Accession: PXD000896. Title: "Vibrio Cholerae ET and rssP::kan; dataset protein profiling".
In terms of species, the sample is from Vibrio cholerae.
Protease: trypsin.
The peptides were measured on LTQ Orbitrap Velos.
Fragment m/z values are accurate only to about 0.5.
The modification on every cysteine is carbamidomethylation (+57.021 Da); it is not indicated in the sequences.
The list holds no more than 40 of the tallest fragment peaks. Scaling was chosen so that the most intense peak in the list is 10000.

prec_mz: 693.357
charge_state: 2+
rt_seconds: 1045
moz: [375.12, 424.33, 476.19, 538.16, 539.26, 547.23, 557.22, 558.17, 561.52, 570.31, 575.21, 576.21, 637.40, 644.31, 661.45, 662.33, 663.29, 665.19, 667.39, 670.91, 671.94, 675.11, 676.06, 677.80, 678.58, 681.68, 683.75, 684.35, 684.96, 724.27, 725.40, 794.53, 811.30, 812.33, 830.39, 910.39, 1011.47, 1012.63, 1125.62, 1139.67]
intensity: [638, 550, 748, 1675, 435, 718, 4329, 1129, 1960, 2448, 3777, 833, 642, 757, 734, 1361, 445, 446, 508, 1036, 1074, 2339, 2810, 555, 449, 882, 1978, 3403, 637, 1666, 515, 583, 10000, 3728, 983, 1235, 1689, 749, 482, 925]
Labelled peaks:
424.33 → y(3)+ +YNK
538.16 → y(4)+ +N
637.40 → y(5)+ +V
724.27 → y(6)+ +S
811.30 → y(7)+ +S
910.39 → y(8)+ +V
1011.47 → y(9)+ +T
1139.67 → y(10)+ +Q
570.31 → y(10)++
375.12 → b(3)+ +FVQ
476.19 → b(4)+ +T
575.21 → b(5)+ +V
662.33 → b(6)+ +S
1125.62 → b(10)+
557.22 → b(5)-H2O+
644.31 → b(6)-H2O+
830.39 → b(8)-H2O+
547.23 → a(5)+
684.35 → parent-H2O++
539.26 → y(4)+ isotope
576.21 → b(5)+ isotope
663.29 → b(6)+ isotope
725.40 → y(6)+ isotope
812.33 → y(7)+ isotope
1012.63 → y(9)+ isotope
Matches: {"FVQTVSSVNYNK": "high, 99%"}
PTMs: none; Matched intensity: 72%; Cleavages seen: 9 of 11; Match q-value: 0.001; Order not shown by the fragments: F1-V2, N11-K12